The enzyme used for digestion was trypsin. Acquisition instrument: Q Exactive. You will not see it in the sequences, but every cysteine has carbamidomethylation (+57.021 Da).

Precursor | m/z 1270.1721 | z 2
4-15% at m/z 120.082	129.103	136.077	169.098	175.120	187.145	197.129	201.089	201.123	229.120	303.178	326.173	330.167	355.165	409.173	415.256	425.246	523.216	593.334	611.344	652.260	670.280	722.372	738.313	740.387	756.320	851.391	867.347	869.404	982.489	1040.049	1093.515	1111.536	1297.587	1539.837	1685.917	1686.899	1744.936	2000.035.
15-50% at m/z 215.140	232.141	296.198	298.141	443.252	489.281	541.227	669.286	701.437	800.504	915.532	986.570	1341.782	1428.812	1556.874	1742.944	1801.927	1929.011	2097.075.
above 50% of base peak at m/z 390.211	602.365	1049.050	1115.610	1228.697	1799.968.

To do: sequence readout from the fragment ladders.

Charge 2+ and m/z 1270.1721 put the neutral mass of the precursor at 2538.330 Da.

y ions in order from the C-terminus, measured from water plus a proton (19.018):
y1 175.120: +156.102 = R
y2 232.141: +57.021 = G
y3 303.178: +71.037 = A
y4 390.211: +87.033 = S
y5 489.281: +99.070 = V
y6 602.365: +113.084 = L/I
y7 701.437: +99.072 = V
y8 800.504: +99.067 = V
y9 915.532: +115.028 = D
y10 986.570: +71.038 = A
y11 1115.610: +129.040 = E
y12 1228.697: +113.087 = L/I
y13 1341.782: +113.085 = L/I
y14 1428.812: +87.030 = S
y15 1556.874: +128.062 = Q
y16 1685.917: +129.043 = E
y17 1742.944: +57.027 = G
y18 1799.968: +57.024 = G
y19 1929.011: +129.043 = E
y20 2000.035: +71.024 = A
y21 2097.075: +97.040 = P
Taking the last y ion from MH+ leaves 442.26 = an unassigned stretch

b series, read from the N-terminus, beginning at a proton (1.007):
b2 215.140: +214.133 = a gap, perhaps L/I + T
b4 443.252: +228.112 = a gap, perhaps D + L/I, or E + V, or M + P
b6 611.344: +168.092 = a gap, perhaps A + P
b7 740.387: +129.043 = E
b? 1111.536: +371.149 = an unassigned stretch

Result: [214.133 Da][228.112 Da]PAEGGEQSLLEADVVLVSAGR, incomplete where a mass is shown. L stands for leucine or isoleucine, which have the same mass.

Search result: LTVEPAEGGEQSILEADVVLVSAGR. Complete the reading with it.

214.133 Da is LT, whose residues add up to 214.132.
228.112 Da is VE, whose residues add up to 228.111.
The peptide's calculated mass is 2538.318 Da.

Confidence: 99%
Explained peaks: 175.120 = y1, 232.141 = y2, 303.178 = y3, 390.211 = y4, 489.281 = y5, 602.365 = y6, 701.437 = y7, 800.504 = y8, 915.532 = y9, 986.570 = y10, 1115.610 = y11, 1228.697 = y12, 1341.782 = y13, 1428.812 = y14, 1556.874 = y15, 1685.917 = y16, 1742.944 = y17, 1799.968 = y18, 1929.011 = y19, 2000.035 = y20, 2097.075 = y21, 1049.050 = y21++, 215.140 = b2, 443.252 = b4, 611.344 = b6, 740.387 = b7, 1111.536 = b11, 1539.837 = y15-NH3, 1040.049 = y21-H2O++, 197.129 = b2-H2O, 296.198 = b3-H2O, 425.246 = b4-H2O, 593.334 = b6-H2O, 722.372 = b7-H2O, 1093.515 = b11-H2O, 187.145 = a2, 415.256 = a4, 169.098 = int PA, 201.089 = int AE, 201.123 = int TV, 229.120 = int VE, 298.141 = int EPA, 326.173 = int VEP, 330.167 = int TVE, 355.165 = int PAEG, 541.227 = int PAEGGE